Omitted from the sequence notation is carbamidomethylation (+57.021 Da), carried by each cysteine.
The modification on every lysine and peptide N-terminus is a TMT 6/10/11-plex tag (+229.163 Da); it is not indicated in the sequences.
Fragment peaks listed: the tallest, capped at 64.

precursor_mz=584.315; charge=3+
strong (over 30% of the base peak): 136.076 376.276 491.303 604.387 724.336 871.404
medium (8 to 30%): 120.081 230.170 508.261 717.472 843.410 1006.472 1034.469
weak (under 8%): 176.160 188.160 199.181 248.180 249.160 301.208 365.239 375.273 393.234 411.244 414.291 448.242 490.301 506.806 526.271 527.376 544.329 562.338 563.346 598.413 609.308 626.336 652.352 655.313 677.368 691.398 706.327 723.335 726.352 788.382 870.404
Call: YDTDFYILDK
ID confidence: secure, 99%
PTMs: only the fixed ones
Formula: C77[13C]8H125N13[15N]2O24
Monoisotopic mass: 1749.9231 Da
Bonds covered: 9 of 9
From protein: Aspartate--tRNA ligase, cytoplasmic (DARS1, P14868)
Residues: 384-393
Species: Homo sapiens
Observed mass: 1749.923 Da
Order taken from the database: none
Annotation:
376.28 → y1
491.30 → y2
604.39 → y3
717.47 → y4
393.23 → b1
508.26 → b2
609.31 → b3
724.34 → b4
871.40 → b5
1034.47 → b6
706.33 → b4-H2O
365.24 → a1
843.41 → a5
1006.47 → a6
120.08 → F immonium
136.08 → Y immonium
230.17 → cleaved tag

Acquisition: The biological source of the sample is Homo sapiens. The sample: material: lung tissue; clinical group: never-smoker lung adenocarcinoma without EGFR or ALK alteration; extract: tryptic peptides, high-pH reversed-phase fraction, global proteome; fraction: 14. Digestion was done with trypsin. Precursors were fragmented using HCD; instrument: Q Exactive.